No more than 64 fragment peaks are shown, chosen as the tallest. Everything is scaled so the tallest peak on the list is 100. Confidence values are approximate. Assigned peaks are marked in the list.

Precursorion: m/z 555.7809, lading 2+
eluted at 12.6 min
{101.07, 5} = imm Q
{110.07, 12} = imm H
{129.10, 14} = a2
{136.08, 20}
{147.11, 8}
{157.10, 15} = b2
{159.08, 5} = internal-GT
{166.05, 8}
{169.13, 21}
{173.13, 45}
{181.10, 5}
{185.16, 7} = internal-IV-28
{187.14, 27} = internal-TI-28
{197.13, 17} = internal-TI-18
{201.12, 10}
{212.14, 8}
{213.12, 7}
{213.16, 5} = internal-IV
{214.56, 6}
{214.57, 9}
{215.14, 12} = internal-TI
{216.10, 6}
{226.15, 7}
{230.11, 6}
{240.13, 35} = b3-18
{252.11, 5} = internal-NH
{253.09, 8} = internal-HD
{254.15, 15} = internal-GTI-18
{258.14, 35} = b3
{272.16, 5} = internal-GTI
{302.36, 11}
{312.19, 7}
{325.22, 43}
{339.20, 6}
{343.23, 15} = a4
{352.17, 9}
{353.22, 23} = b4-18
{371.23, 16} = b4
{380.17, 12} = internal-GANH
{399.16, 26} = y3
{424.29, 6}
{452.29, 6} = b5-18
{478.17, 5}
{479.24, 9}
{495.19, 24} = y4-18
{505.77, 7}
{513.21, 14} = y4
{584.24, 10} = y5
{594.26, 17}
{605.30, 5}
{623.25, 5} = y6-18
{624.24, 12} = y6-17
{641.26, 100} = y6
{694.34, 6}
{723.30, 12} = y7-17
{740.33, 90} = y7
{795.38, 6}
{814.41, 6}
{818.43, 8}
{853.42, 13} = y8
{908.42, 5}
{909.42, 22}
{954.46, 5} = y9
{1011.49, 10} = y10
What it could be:
  VGTIVGANHDQ | high, 99%
Elemental formula: C46H75N15O17; Theoretical neutral mass: 1109.5465 Da; Matched intensity: 64%; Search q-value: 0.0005; Source protein: Uridylate kinase (pyrH, Q5ZUT0); Position in protein: 237-247; Taxon: Legionella pneumophila

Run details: The sample comes from Legionella pneumophila. The proteins underwent trypsin digestion. Which instrument and fragmentation? Q Exactive and HCD.